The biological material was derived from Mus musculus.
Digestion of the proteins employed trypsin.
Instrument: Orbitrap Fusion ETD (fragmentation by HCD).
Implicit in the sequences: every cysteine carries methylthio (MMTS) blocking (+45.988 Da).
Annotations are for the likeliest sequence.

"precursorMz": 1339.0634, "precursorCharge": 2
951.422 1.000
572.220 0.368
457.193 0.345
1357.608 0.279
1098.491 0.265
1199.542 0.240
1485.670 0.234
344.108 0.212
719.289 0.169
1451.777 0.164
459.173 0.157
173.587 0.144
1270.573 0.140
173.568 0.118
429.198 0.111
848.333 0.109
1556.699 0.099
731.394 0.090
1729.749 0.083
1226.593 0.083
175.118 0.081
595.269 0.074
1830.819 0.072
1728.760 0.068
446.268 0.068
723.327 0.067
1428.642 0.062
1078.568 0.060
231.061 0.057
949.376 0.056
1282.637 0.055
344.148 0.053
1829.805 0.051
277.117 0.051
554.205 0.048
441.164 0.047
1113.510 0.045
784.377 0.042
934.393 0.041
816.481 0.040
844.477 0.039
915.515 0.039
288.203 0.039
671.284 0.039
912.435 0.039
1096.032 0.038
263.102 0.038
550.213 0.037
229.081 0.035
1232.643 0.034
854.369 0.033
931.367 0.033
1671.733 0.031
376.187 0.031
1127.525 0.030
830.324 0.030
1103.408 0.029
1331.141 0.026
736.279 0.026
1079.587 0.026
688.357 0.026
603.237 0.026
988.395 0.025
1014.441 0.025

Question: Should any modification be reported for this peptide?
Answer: Yes, namely acetylation on the N-terminus.

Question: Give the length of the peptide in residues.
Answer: A total of 25 residues.

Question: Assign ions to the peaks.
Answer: 175.118: y1 +R, 288.203: y2 +L, 446.268: y4 +SA, 595.269: y5 +C, 723.327: y6 +Q, 854.369: y7 +M, 951.422: y8 +P, 1098.491: y9 +F, 1199.542: y10 +T, 1270.573: y11 +A, 1357.608: y12 +S, 1428.642: y13 +A, 1485.670: y14 +G, 1556.699: y15 +A, 1671.733: y16 +D, 1728.760: y17 +G, 1829.805: y18 +T, 229.081: b2 +[Acetyl]-AD, 344.108: b3 +D, 457.193: b4 +L, 572.220: b5 +D, 719.289: b6 +F, 848.333: b7 +E, 949.376: b8 +T, 934.393: y8-NH3, 554.205: b5-H2O, 830.324: b7-H2O, 931.367: b8-H2O, 988.395: b9-H2O, 1103.408: b10-H2O, 429.198: a4, 231.061: int. DD, 263.102: int. DF, 277.117: int. FE, 344.148: int. DDL, 376.187: int. LDF, 459.173: int. DDLD, 1729.749: y17 isotope, 1830.819: y18 isotope

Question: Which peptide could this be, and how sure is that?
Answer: [Acetyl]-ADDLDFETGDAGASATFPMQCSALR (very strong, 99%)

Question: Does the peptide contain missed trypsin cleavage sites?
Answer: The peptide contains none.